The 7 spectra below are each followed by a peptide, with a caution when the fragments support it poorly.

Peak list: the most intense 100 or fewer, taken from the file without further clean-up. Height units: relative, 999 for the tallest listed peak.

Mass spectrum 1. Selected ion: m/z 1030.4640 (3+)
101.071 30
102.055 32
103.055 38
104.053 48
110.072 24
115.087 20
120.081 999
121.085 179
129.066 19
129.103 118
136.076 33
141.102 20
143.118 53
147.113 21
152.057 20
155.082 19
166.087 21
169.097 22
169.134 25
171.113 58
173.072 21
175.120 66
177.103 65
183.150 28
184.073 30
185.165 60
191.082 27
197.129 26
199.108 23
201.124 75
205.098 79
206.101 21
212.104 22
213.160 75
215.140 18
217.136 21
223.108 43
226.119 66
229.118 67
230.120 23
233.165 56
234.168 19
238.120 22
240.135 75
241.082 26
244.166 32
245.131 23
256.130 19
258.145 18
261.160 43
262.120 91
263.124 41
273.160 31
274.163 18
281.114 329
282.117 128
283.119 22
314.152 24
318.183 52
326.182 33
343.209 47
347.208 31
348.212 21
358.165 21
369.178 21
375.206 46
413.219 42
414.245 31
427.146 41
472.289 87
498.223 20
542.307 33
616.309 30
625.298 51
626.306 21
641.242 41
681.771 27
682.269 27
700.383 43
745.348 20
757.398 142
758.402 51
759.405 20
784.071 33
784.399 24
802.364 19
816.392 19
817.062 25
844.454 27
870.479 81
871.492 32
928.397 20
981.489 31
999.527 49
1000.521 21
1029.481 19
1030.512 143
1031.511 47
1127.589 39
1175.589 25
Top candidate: IGSS[Phospho]GGGDAVDREYEQLM[Oxidation]QELGGTGAAPAR selected as M+1 - low; else IGSSGGGDAVDREY[Phospho]EQLM[Oxidation]QELGGTGAAPAR selected as M+1 - very low; else IGS[Phospho]SGGGDAVDREYEQLM[Oxidation]QELGGTGAAPAR selected as M+1 - very low
Localization is not certain.
Explained peaks (top candidate):
  757.398 y9
  870.479 y10
  240.135 b3-H2O
  175.120 y1
  171.113 b2
  143.118 a2
  758.402 y9 isotope
  999.527 y11
  104.053 imm(M)
  343.209 y3
  700.383 y8
  1127.589 y12
  326.182 y3-NH3
  542.307 y6
  136.076 imm(Y)
  102.055 imm(E)
  414.245 y4
  101.071 imm(Q)
  498.223 b7-H3PO4
  759.405 y9 2nd isotope
  802.364 b16-H3PO4++
  258.145 b3

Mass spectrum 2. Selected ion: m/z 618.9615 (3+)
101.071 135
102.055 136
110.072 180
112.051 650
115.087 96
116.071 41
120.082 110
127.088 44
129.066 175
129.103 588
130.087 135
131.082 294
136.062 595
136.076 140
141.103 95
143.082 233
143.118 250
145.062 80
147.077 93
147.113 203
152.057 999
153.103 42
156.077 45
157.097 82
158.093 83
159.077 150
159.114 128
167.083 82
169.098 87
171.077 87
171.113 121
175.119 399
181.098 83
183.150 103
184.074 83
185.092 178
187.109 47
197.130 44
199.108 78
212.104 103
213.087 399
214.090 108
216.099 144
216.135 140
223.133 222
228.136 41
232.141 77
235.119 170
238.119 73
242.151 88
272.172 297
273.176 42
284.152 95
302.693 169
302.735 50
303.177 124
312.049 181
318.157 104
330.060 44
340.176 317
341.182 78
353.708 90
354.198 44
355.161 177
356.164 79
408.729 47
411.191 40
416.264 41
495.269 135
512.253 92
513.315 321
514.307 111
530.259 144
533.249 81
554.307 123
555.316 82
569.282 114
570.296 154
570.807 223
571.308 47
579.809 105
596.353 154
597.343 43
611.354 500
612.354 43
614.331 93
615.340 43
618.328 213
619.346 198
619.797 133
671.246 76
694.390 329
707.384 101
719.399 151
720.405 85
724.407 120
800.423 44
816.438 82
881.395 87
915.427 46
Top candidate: SAPRT[Phospho]PGVSVQT[Phospho]PLAGR selected as M+1 - low; else SAPRTPGVS[Phospho]VQT[Phospho]PLAGR selected as M+1 - very low; else SAPRT[Phospho]PGVS[Phospho]VQTPLAGR selected as M+1 - very low
Localization is not certain.
Explained peaks (top candidate):
  175.119 y1
  513.315 y5
  131.082 a2
  596.353 y6-H3PO4
  159.077 b2
  495.269 b5-H3PO4
  101.071 imm(Q)
  303.177 y3
  724.407 y7-H3PO4
  158.093 y1-NH3
  232.141 y2
  238.119 b3-H2O
  228.136 a3
  416.264 y4

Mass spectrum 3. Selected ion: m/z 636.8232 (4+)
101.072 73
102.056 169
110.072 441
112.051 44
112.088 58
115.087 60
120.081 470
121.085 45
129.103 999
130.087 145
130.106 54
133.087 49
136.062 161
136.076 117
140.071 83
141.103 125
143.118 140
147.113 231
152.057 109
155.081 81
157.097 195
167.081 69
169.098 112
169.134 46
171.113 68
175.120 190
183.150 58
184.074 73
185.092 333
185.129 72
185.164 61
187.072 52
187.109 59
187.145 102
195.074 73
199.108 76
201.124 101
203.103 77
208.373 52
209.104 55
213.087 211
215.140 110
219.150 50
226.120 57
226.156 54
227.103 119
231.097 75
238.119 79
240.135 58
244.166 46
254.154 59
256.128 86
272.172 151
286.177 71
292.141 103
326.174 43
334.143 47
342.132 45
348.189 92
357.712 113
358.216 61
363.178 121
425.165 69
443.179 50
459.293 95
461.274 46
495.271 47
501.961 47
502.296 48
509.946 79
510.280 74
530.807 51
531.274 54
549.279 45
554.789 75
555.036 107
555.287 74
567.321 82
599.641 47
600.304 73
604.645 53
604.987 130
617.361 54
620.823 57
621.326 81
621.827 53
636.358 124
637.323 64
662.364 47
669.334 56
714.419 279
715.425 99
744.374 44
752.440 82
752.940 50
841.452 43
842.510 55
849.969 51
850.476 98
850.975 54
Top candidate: SPAPGHASS[Phospho]PAPGHASVIKPGVLGSGK selected as M+1 - moderate; else SPAPGHAS[Phospho]SPAPGHASVIKPGVLGSGK selected as M+1 - very low
Localization is not certain.
Explained peaks (top candidate):
  129.103 y1-H2O
  110.072 imm(H)
  185.092 b2
  714.419 y8
  147.113 y1
  157.097 a2
  130.087 y1-NH3
  363.178 int APGH
  357.712 y8++
  292.141 int PGH
  715.425 y8 isotope
  348.189 y4
  256.128 b3
  752.440 y16++
  238.119 b3-H2O
  167.081 b2-H2O
  358.216 y8++ isotope
  187.109 y2-NH3
  226.120 int APG
  842.510 y9
  130.106 y1-H2O isotope
  617.361 y7
  752.940 y16++ isotope
  502.296 y16+++ isotope
  501.961 y16+++
  461.274 y5
  549.279 int PGHASV

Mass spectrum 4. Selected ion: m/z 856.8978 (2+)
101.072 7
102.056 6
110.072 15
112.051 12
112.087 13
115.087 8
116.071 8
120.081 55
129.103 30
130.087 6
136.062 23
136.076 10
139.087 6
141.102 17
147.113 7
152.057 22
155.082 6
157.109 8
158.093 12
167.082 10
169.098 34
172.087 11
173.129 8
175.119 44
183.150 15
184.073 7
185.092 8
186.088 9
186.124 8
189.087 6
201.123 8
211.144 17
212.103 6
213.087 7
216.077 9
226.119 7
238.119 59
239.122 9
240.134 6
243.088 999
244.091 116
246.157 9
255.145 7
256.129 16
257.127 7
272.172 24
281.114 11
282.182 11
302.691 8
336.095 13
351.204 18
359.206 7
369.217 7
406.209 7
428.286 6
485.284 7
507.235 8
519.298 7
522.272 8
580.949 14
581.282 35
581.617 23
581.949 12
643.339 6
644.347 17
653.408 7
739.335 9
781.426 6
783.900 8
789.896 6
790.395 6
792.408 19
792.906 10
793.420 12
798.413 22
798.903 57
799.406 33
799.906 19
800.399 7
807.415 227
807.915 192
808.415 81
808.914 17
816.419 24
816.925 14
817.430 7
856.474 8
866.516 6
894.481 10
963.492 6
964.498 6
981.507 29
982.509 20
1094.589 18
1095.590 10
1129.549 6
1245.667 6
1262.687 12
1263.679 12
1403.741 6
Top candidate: RAGLS[Phospho]PAQISGSMSNR selected as M+1 - very low; else PAS[Phospho]SSLASRPASSASTR - very low; else RAGLSPAQIS[Phospho]GSMSNR selected as M+1 - very low; else RAGLSPAQISGS[Phospho]MSNR selected as M+1 - very low
Explained peaks (top candidate):
  807.415 p-H3PO4++
  807.915 p-H3PO4++ isotope
  808.415 p-H3PO4++ 2nd isotope
  175.119 y1
  808.914 p-H3PO4++ 3rd isotope
  112.087 imm(R-NH3)
  158.093 y1-NH3
  157.109 y1-H2O
  507.235 y4
  101.072 imm(Q)
  1129.549 y11-H2O

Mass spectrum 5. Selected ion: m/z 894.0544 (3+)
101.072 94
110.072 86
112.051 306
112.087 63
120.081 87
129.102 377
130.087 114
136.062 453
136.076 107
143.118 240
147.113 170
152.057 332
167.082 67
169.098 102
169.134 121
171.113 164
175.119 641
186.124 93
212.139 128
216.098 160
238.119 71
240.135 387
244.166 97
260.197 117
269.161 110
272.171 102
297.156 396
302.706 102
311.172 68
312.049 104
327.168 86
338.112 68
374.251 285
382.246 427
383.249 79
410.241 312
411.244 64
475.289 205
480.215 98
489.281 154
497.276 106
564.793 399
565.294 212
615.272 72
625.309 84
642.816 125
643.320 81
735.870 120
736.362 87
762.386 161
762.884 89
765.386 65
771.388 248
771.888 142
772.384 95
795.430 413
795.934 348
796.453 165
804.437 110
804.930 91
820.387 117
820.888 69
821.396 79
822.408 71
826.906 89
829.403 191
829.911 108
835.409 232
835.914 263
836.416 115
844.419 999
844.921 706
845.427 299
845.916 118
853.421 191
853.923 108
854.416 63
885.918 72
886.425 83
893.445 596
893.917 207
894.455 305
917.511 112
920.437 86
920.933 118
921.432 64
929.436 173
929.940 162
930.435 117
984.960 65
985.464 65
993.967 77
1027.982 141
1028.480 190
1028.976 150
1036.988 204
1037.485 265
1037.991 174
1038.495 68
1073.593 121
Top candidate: GLS[Phospho]GLSQSNDASVS[Phospho]SPAAERDDAKR selected as M+2 - moderate; else GLS[Phospho]GLSQSNDASVSS[Phospho]PAAERDDAKR selected as M+2 - very low; else GLS[Phospho]GLSQSNDAS[Phospho]VSSPAAERDDAKR selected as M+2 - very low
Localization is not certain.
Explained peaks (top candidate):
  175.119 y1
  564.793 y10++
  297.156 b4-H3PO4
  240.135 b3-H3PO4
  410.241 b5-H3PO4
  374.251 y3
  1037.485 y20-H3PO4++ isotope
  771.388 y15-H3PO4++
  143.118 a2
  565.294 y10++ isotope
  1036.988 y20-H3PO4++
  1037.991 y20-H3PO4++ 2nd isotope
  929.436 y18-H3PO4++
  171.113 b2
  929.940 y18-H3PO4++ isotope
  489.281 y4
  771.888 y15-H3PO4++ isotope
  642.816 y12-H3PO4++
  735.870 y14-H3PO4++
  930.435 y18-H3PO4++ 2nd isotope
  820.387 y15++
  497.276 b6-H3PO4
  772.384 y15-H3PO4++ 2nd isotope
  101.072 imm(Q)
  327.168 int SPAA
  886.425 y17-H3PO4++ isotope
  643.320 y12-H3PO4++ isotope
  821.396 y15++ 2nd isotope
  885.918 y17-H3PO4++
  820.888 y15++ isotope
  1038.495 y20-H3PO4++ 3rd isotope
  338.112 b3
  411.244 b5-H3PO4 isotope
  112.087 imm(R-NH3)

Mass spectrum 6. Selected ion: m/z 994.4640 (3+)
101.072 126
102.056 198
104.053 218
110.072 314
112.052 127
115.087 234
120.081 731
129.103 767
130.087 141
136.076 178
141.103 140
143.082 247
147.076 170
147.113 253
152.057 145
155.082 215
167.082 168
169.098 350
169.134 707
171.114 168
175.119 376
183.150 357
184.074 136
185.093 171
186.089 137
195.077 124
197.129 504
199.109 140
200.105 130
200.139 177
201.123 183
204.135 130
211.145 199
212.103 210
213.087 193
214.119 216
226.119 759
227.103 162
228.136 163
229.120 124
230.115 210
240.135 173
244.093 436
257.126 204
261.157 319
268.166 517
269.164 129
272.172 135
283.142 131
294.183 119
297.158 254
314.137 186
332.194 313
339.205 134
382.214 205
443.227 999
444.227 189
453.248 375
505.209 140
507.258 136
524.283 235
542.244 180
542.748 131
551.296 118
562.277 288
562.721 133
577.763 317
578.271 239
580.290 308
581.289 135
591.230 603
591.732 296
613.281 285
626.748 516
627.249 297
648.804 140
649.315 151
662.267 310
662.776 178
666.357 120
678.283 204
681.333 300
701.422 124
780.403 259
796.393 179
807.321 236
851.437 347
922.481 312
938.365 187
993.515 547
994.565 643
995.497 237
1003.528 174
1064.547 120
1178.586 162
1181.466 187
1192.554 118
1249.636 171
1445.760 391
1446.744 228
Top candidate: KAS[Phospho]PDVEMADGAAAAAPVANAAAAVTHPQAQ - very high
Modifications: phosphorylation on S3
Explained peaks:
  443.227 y4
  591.230 b11++
  268.166 int APV
  626.748 b12++
  244.093 int ADG
  1445.760 y15
  453.248 int PVANA
  851.437 y8
  577.763 b12-H3PO4++
  110.072 imm(H)
  922.481 y9
  662.267 b13++
  580.290 y5
  681.333 y6
  627.249 b12++ isotope
  591.732 b11++ isotope
  613.281 b13-H3PO4++
  780.403 y7
  297.158 int PQA
  807.321 b7
  524.283 int PVANAA
  104.053 imm(M)
  214.119 int AAA
  257.126 int ANA
  678.283 b6
  102.056 imm(E)
  444.227 y4 isotope
  938.365 b8
  1181.466 b11
  542.244 b11-H3PO4++
  200.139 b2
  240.135 int AAP
  1249.636 y13
  147.076 y1
  1178.586 y12
  505.209 b9++
  648.804 b14-H3PO4++
  184.074 b3++
  581.289 y5 isotope
  339.205 int AAPV
  562.721 b10++
  542.748 b11-H3PO4++ isotope
  200.105 y2-H2O
  269.164 b3-H3PO4
  101.072 imm(Q)
  1064.547 y11
  1192.554 b26-H2O++

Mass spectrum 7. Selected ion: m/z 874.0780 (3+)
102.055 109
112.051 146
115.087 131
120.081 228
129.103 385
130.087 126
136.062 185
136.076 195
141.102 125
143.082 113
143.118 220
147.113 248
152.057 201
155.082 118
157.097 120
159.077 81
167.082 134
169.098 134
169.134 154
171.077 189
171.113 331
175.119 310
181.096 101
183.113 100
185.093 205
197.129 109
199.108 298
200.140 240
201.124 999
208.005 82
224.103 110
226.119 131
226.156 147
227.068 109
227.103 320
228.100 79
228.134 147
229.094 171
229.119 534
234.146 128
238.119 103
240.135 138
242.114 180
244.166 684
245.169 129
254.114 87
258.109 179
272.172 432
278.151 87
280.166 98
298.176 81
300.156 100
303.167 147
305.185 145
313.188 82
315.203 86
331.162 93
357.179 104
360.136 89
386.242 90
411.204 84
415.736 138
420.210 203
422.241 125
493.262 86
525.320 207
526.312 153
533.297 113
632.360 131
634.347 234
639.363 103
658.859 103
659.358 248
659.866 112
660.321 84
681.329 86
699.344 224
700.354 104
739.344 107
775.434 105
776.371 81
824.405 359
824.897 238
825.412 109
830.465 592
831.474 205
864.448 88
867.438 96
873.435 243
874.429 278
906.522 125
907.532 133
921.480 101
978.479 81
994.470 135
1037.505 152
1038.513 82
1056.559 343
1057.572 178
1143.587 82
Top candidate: DLADQRPATS[Phospho]PSGTSPEPVTIDASK - moderate; else DLADQRPAT[Phospho]SPSGTSPEPVTIDASK - very low
Localization is not certain.
Explained peaks (top candidate):
  201.124 a2
  830.465 y8
  229.119 b2
  129.103 y1-H2O
  1056.559 y10
  147.113 y1
  634.347 y6
  699.344 b6
  831.474 y8 isotope
  420.210 y4
  242.114 int PSG
  1037.505 b10-H3PO4
  305.185 y3
  415.736 y8++
  234.146 y2
  130.087 y1-NH3
  533.297 y5
  224.103 int PSG-H2O
  102.055 imm(E)
  300.156 b3
  280.166 int PVT-H2O
  867.438 b8
  681.329 b6-H2O
  1143.587 y11
  1038.513 b10-H3PO4 isotope
  298.176 int PVT

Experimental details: The biological material was derived from Neurospora crassa. Protease used: trypsin. The data come from Q Exactive.